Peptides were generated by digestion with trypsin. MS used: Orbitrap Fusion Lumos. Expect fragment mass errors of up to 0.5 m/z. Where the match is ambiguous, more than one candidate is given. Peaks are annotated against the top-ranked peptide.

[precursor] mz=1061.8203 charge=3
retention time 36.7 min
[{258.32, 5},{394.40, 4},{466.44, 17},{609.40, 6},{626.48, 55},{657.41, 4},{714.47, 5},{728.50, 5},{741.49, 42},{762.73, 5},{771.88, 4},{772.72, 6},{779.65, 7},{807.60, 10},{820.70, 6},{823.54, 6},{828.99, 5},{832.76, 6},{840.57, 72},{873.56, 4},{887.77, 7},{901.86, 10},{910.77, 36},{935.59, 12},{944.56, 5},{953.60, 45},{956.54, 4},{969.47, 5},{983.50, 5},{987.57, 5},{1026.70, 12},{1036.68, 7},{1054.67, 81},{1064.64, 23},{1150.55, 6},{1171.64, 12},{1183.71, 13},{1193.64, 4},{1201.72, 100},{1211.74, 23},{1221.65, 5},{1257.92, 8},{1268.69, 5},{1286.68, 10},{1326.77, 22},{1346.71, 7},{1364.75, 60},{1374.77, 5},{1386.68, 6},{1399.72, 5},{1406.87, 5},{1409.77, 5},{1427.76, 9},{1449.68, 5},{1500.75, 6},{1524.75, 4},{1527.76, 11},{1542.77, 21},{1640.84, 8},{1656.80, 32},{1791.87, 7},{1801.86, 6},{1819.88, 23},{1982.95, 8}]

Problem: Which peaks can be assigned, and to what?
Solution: [(466.44, "y4"), (626.48, "y5"), (741.49, "y6"), (840.57, "y7"), (953.60, "y8"), (1054.67, "y9"), (1201.72, "y10"), (1364.75, "y11"), (1527.76, "y12"), (1257.92, "y20++"), (258.32, "b3"), (807.60, "b8"), (935.59, "b9"), (1064.64, "b10"), (1211.74, "b11"), (1326.77, "b12"), (1427.76, "b13"), (714.47, "b13++"), (1542.77, "b14"), (771.88, "b14++"), (1656.80, "b15"), (828.99, "b15++"), (1819.88, "b16"), (910.77, "b16++"), (1982.95, "b17"), (609.40, "y5-NH3"), (823.54, "y7-NH3"), (1346.71, "y11-H2O"), (1193.64, "b11-H2O"), (1409.77, "b13-H2O"), (1524.75, "b14-H2O"), (1801.86, "b16-H2O"), (779.65, "a8"), (901.86, "b16-H2O++ or b16-NH3++"), (1183.71, "y10-H2O or a11")]

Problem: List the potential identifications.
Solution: GVTIDIAHQEFDTDNYYFTIVDC(+57.02)PGHR
Certainty: very high, 99%